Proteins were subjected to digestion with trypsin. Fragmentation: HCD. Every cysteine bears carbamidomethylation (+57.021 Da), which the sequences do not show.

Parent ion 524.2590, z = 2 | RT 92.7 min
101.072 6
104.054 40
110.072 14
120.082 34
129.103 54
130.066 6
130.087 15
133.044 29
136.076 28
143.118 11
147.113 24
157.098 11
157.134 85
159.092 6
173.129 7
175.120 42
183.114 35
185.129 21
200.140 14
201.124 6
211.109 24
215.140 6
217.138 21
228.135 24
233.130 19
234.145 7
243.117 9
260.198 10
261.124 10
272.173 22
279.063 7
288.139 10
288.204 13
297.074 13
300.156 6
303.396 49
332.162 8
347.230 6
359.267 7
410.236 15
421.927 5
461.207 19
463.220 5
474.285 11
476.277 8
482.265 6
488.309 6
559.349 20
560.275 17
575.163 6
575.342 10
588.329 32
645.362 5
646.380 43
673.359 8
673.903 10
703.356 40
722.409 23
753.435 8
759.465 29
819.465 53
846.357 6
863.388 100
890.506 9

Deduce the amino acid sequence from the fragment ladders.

For precursor m/z 524.2590 and charge 2+: neutral mass 1046.503 Da.

Reading from the C-terminal end, the y series starts at water plus a proton (19.018):
y1 175.120: +156.102 = R
y2 288.204: +113.084 = L/I
y3 474.285: +186.081 = W
y4 588.329: +114.044 = N
y5 703.356: +115.027 = D
y6 863.388: +160.032 = C(+57.02)
Spacing between the final y ion and MH+: 184.12 = tentatively A + L/I, order unknown

What the steps support is [184.12 Da]CDNWLR; they leave the rest open. L is written for L/I.

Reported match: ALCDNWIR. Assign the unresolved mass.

AL weighs 184.121, for the gap of 184.12.
Whole peptide: calculated 1046.497 Da, measured 1046.503.

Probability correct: 99%
Marked peaks: [(863.388, "y6"), (157.134, "a2"), (175.120, "y1"), (703.356, "y5"), (588.329, "y4"), (133.044, "Imm-C(cam)"), (185.129, "b2"), (288.204, "y2"), (474.285, "y3"), (846.357, "y6-NH3"), (159.092, "Imm-W")]